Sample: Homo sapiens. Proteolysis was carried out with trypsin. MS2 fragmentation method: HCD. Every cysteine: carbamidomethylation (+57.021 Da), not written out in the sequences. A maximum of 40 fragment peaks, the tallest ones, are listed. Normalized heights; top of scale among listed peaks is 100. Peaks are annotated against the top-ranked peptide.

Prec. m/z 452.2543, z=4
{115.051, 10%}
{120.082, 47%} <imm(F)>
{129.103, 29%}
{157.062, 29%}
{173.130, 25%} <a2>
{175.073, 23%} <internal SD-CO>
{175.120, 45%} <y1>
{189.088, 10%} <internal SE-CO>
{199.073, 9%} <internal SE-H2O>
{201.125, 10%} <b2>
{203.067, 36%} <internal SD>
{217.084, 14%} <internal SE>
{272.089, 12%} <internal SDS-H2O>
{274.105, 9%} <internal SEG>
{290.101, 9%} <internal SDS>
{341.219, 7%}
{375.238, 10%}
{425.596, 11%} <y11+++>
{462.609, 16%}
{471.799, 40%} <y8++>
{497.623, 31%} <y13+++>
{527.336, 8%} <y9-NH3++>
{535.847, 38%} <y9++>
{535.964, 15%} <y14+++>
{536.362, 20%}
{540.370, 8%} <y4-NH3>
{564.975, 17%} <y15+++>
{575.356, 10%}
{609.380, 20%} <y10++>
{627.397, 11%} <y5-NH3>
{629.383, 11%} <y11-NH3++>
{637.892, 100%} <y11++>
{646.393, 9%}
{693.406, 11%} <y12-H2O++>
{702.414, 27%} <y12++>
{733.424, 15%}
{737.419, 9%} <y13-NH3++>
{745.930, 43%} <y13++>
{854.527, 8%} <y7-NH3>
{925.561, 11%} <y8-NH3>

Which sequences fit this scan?
  ISDSEGFKANLSLLRR (prob. 99%)